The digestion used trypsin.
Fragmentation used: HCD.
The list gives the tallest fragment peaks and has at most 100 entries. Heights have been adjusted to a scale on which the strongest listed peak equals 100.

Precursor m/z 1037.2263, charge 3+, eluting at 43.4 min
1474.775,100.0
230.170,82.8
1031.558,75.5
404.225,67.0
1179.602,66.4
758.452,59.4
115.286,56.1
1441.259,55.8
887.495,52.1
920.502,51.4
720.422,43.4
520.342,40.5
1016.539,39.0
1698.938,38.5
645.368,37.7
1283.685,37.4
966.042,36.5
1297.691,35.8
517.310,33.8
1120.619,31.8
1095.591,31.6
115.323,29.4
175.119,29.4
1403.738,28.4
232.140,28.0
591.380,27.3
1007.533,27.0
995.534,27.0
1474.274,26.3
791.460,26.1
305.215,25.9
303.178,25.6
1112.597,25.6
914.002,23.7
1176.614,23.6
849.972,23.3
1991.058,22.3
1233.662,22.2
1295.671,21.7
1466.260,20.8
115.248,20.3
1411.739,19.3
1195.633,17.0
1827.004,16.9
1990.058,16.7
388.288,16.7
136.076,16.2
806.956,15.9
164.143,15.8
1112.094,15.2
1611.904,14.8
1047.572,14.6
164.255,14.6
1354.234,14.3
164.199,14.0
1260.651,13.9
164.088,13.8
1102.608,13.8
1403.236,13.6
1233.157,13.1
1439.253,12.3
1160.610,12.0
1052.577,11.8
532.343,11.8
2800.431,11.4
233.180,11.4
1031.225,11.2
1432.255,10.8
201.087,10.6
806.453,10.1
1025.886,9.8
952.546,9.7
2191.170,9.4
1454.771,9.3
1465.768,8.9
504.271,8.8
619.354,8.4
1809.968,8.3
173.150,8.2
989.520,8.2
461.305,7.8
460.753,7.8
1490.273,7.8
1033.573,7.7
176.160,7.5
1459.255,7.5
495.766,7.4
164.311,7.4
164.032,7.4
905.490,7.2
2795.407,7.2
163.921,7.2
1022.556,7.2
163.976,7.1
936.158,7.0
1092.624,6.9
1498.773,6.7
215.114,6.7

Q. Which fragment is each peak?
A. 175.119 y1+ +R, 232.140 y2+ +G, 303.178 y3+ +A, 404.225 y4+ +T, 517.310 y5+ +I, 645.368 y6+ +Q, 758.452 y7+ +L, 887.495 y8+ +E, 1016.539 y9+ +E, 1179.602 y10+ +Y, 1611.904 y11+ +K(+304.21), 806.453 y11++, 1698.938 y12+ +S, 849.972 y12++, 1827.004 y13+ +Q, 914.002 y13++, 1990.058 y14+ +Y, 995.534 y14++, 1095.591 y16++ +SL, 1195.633 y18++ +AE, 1295.671 y20++ +AE, 520.342 b2+ +SK(+304.21), 591.380 b3+ +A, 720.422 b4+ +E, 791.460 b5+ +A, 920.502 b6+ +E, 460.753 b6++, 1007.533 b7+ +S, 504.271 b7++, 1120.619 b8+ +L, 1283.685 b9+ +Y, 1411.739 b10+ +Q, 1498.773 b11+ +S, 966.042 b12++ +K(+304.21), 1047.572 b13++ +Y, 1112.094 b14++ +E, 1176.614 b15++ +E, 1233.157 b16++ +L, 215.114 y2-NH3+, 1809.968 y13-NH3+, 905.490 y13-NH3++, 989.520 b7-H2O+, 1102.608 b8-H2O+, 1092.624 a8+, 1031.225 parent-H2O+++, 1031.558 parent-NH3+++, 201.087 int. AE, 136.076 Y immonium, 305.215 whole tag, 806.956 y11++ isotope, 1112.597 b14++ isotope, 1233.662 b16++ isotope, 1991.058 y14+ isotope

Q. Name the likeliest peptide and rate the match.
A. SK(+304.21)AEAESLYQSK(+304.21)YEELQITAGR 0.99

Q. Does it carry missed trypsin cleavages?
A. Missed cleavages: 2; C-terminal to K2 and K12.

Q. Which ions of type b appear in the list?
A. b2, b3, b4, b5, b6, b7, b8, b9, b10, b11, b12, b13, b14, b15 and b16.

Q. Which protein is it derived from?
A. Keratin, type II cytoskeletal 1 (KRT1, P04264, Homo sapiens), residues 365 to 386.

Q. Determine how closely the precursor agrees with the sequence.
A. The m/z should be 1037.2269 in theory, so the error is -0.6 ppm.